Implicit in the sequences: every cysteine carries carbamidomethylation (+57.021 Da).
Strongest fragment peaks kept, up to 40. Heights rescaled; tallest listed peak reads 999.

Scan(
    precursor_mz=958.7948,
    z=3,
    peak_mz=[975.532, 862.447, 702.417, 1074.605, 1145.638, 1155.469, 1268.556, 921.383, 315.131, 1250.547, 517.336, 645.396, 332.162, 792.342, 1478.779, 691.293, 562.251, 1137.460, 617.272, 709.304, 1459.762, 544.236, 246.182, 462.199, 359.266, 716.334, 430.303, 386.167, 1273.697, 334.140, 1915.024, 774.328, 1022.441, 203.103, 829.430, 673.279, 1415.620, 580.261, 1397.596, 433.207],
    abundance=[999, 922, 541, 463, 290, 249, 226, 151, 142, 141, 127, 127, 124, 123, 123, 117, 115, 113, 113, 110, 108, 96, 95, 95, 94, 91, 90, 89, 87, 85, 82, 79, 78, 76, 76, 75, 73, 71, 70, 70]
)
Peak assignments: 246.18 (y2 +VK); 359.27 (y3 +L); 430.30 (y4 +A); 517.34 (y5 +S); 645.40 (y7 +GA); 702.42 (y8 +G); 862.45 (y9 +C); 975.53 (y10 +L); 1074.61 (y11 +V); 1145.64 (y12 +A); 1273.70 (y13 +Q); 1459.76 (y15 +GE); 203.10 (b2 +TT); 580.26 (b5 +FTE); 709.30 (b6 +E); 1155.47 (b10); 1268.56 (b11 +L); 1415.62 (b12 +F); 332.16 (b3-18); 433.21 (b4-18); 562.25 (b5-18); 691.29 (b6-18); 792.34 (b7-18); 921.38 (b8-18); 1022.44 (b9-18); 1137.46 (b10-18); 1250.55 (b11-18); 315.13 (internal GEQ); 334.14 (internal FGE); 386.17 (internal GEQA); 462.20 (internal FGEQ)
First choice: TTFTEETETDLFGEQAVLCGGASALVK (0.99)
Monoisotopic mass: 2873.3641 Da; Matched intensity: 88%; Backbone bonds with an ion: 17 of 26; Species: Streptomyces rimosus; Neutral mass: 2873.363 Da; Stretches of unproven order: F3-E5, T7-D10, G13-E14, G21-A22, V26-K27

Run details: This sample is of Streptomyces rimosus subsp. rimosus origin. Peptides were generated by digestion with trypsin. The data come from Q Exactive HF. Charge deconvolution was applied to those fragments whose charge was readable.